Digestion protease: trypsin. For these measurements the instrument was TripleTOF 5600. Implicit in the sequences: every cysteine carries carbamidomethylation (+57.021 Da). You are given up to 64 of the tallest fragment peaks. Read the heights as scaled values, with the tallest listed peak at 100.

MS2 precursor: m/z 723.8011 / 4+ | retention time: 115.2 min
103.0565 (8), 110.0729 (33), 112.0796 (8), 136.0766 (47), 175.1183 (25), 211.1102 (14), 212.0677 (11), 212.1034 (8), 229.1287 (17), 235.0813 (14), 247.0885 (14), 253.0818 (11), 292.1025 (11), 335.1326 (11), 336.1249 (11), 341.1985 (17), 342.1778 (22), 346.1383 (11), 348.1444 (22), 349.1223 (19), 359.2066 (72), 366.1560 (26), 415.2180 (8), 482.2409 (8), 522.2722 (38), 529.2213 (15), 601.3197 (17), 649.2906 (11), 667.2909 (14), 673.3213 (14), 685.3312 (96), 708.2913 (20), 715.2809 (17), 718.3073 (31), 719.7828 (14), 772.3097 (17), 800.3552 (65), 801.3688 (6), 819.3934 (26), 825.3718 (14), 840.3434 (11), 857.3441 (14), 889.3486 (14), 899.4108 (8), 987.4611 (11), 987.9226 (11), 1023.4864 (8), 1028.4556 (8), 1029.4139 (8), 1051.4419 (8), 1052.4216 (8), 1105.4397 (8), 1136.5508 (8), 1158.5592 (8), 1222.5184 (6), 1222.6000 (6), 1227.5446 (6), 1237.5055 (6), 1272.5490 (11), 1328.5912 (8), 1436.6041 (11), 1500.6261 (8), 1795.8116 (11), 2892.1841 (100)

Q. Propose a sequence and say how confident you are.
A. NNHYDGAM[+15.9949]NFM[+15.9949]HRDEEVDYYPSR
Posterior probability: 0.99

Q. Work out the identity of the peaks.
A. 110.0729 = imm(H); 136.0766 = imm(Y); 175.1183 = y1+; 212.0677 = b2-NH3+; 341.1985 = y3-H2O+; 342.1778 = y3-NH3+; 348.1444 = b3-H2O+; 349.1223 = b3-NH3+; 359.2066 = y3+; 366.1560 = b3+; 522.2722 = y4+; 529.2213 = b4+; 685.3312 = y5+; 772.3097 = b7+; 800.3552 = y6+; 1028.4556 = y8+; 1052.4216 = y16-NH3++; 1272.5490 = y10+; 1795.8116 = y14-CH4SO+; 2892.1841 = precursor+

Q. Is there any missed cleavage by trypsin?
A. Total missed: 1 (after R13).